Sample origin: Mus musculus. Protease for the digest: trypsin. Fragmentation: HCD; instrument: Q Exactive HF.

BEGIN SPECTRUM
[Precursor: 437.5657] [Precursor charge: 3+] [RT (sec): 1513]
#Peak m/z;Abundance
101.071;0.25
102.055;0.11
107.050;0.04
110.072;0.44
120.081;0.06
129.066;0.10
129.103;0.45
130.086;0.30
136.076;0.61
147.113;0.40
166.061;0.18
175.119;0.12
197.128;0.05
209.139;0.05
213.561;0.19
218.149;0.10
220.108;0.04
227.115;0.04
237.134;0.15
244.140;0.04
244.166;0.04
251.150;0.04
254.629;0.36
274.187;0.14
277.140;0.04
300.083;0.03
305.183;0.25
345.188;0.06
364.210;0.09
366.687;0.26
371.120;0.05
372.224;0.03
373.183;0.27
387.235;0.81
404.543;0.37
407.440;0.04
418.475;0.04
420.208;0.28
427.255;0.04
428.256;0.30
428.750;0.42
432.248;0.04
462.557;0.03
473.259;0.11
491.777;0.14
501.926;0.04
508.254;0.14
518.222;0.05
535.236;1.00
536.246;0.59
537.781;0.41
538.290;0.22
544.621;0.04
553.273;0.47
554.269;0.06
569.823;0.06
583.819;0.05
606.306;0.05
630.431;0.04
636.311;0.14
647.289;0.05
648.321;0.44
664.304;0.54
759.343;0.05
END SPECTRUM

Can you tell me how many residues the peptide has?
Number of residues: 11.

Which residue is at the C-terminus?
Arginine (R)

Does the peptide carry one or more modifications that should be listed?
No, nothing to report.

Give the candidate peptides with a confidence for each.
VHEGDLRTEVR
Match confidence: firm

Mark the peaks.
387.235 [y6++]; 110.072 [immonium H]; 537.781 [y9++]; 404.543 [y10+++]; 237.134 [b2]; 274.187 [y2]; 175.119 [y1]; 102.055 [immonium E]; 473.259 [y8++]; 209.139 [a2]; 606.306 [y10++]